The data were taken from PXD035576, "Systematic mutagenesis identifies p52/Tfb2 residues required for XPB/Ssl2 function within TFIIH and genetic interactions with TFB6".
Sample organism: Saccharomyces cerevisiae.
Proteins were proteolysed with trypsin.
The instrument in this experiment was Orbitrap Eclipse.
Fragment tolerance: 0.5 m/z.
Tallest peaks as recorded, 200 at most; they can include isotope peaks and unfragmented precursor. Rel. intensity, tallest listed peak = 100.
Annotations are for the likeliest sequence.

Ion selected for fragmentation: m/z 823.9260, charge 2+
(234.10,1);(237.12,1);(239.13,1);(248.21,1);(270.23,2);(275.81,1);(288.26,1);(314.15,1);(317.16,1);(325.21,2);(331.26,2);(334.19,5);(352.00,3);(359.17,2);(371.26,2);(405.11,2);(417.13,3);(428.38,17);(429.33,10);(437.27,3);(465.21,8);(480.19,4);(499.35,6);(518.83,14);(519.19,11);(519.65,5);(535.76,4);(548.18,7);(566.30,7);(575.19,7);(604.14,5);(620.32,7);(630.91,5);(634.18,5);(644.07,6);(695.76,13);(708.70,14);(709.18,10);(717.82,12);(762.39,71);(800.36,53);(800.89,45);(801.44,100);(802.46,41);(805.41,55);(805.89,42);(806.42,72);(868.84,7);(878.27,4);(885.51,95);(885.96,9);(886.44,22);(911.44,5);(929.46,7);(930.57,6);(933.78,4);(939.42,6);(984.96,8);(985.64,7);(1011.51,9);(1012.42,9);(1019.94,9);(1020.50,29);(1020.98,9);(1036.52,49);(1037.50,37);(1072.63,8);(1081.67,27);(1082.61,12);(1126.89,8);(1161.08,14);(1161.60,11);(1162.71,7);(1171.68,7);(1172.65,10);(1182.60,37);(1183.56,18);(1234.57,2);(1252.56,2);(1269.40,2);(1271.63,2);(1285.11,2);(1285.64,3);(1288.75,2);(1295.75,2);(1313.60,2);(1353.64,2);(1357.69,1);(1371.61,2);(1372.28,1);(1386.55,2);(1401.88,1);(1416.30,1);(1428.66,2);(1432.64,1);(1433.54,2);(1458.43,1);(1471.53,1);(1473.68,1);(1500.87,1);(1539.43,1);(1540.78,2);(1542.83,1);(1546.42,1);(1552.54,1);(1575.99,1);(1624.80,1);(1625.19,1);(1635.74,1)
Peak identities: 575.19 y6 | 885.51 y10 | 1081.67 y12 | 1182.60 y13 | 352.00 b3 | 465.21 b4 | 566.30 b5 | 762.39 b7 | 1072.63 b11 | 334.19 b3-H2O | 548.18 b5-H2O | 437.27 a4 | 1082.61 y12 iso1 | 1183.56 y13 iso1
Likeliest peptide: TSYITPVPGGVGPMTVA [0.95]
Modifications: none
Chemical formula: C74H119N17O23S
Error: -0.7 ppm
Backbone bonds with an ion: 5 of 16
Species: Saccharomyces cerevisiae
Observed mass: 1645.837 Da
Residues the ladder does not order: T1-Y3, P6-V7, P8-V11, G12-A17